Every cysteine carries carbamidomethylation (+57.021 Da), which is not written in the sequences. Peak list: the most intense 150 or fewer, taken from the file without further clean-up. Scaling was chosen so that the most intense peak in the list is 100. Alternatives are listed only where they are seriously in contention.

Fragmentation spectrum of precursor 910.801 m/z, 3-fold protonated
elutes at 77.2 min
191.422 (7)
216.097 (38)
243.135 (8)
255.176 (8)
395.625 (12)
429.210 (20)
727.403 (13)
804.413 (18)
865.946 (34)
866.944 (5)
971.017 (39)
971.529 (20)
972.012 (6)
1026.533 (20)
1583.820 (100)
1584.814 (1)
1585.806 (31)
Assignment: NTNVYPTPIFPTSAHENMLTTLLR
Confidence: 60%
Next best: something else - 40%
Neutral mass: 2729.381 Da
Fragment assignments:
216.10	b(2)
429.21	b(4)
865.95	y(15)(2+)
971.02	y(17)(2+)
1583.82	y(14)
1584.81	y(14)+i

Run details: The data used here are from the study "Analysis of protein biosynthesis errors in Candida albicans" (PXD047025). This one is from Candida albicans. Conditions of this sample: strain: T0; genotype: wild type; material: cells; medium: YPD; time: exponential phase (OD 1.0-1.5). Proteolysis: trypsin. What were the spectra measured on? Q Exactive.